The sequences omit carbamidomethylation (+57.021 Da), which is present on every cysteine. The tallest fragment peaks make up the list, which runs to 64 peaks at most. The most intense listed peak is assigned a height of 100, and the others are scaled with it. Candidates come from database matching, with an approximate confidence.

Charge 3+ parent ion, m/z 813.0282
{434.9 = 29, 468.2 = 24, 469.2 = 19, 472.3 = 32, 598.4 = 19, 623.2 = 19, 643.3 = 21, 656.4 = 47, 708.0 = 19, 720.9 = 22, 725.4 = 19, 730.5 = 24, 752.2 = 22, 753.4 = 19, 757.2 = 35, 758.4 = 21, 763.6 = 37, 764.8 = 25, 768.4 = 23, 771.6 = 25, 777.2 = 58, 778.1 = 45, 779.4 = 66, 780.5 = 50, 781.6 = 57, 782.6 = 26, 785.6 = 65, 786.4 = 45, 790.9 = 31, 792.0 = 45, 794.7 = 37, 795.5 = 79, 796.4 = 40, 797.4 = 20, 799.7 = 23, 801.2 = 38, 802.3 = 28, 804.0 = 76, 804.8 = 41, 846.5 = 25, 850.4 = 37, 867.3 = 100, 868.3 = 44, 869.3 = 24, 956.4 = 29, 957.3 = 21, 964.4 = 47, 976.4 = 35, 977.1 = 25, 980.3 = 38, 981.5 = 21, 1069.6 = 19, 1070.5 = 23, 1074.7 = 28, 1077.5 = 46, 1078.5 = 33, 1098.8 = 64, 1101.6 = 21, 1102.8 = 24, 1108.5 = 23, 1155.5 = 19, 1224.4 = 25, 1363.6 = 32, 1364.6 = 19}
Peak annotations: b4-H2O at 468.2, y5 at 623.2, y6 at 752.2, y7 at 867.3, y7 isotope at 868.3, b8-NH3 at 956.4, b8-NH3 isotope at 957.3, y16^2+ at 976.4, y8 at 980.3, y8 isotope at 981.5, b9-NH3 at 1069.6, y18^2+ at 1098.8, b18-H2O^2+ at 1101.6, y9 at 1108.5
Putative peptide: QLEDERN[Deamidated]SLQDQLDEEM[Oxidation]EAK
How sure: tentative, 60%
Not ruled out: QLEDER[Deamidated]NSLQDQLDEEM[Oxidation]EAK (speculative, 15%); another sequence or form (speculative, 25%)
Too few site-determining ions to place the modification firmly.

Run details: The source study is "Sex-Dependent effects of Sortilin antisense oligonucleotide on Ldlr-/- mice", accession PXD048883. This one is from Mus musculus. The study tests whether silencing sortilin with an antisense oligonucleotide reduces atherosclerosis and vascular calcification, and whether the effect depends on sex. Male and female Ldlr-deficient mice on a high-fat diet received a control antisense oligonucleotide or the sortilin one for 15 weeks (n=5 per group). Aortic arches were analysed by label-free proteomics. Recorded for this sample: material: aortic arch; genotype: Ldlr knockout; medium: high-fat diet; time: 15 weeks of treatment; treatment: control antisense oligonucleotide (ASO-CT). For digestion, trypsin was used. Mass spectrometer: Orbitrap Fusion Lumos. Fragmentation method: CID. MS2 resolution: low (0.5 m/z tolerance).